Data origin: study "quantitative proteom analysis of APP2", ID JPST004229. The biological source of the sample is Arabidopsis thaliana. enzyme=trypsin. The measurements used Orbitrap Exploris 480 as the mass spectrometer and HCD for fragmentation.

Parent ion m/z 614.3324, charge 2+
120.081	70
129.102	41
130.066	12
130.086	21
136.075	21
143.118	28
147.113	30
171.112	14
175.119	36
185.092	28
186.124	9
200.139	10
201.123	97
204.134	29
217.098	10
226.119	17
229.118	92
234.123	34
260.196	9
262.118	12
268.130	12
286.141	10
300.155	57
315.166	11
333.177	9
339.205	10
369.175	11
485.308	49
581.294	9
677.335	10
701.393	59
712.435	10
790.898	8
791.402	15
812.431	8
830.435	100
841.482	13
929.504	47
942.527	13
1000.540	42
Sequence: [Acetyl]-AATTENLPQLK (almost certain, 99%)
Modifications: acetylation on the N-terminus
Calculated mass: 1226.6507 Da
Intensity explained: 22%
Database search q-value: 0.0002
Residues the ladder does not order: A1-A2, N6-L7, P8-Q9
Assignments: y1-H2O (129.102), y1-NH3 (130.086), y1 (147.113), b2 (185.092), y2 (260.196), b3-H2O (268.130), b3 (286.141), b4-H2O (369.175), y4 (485.308), y6 (712.435), y7 (841.482), y8 (942.527)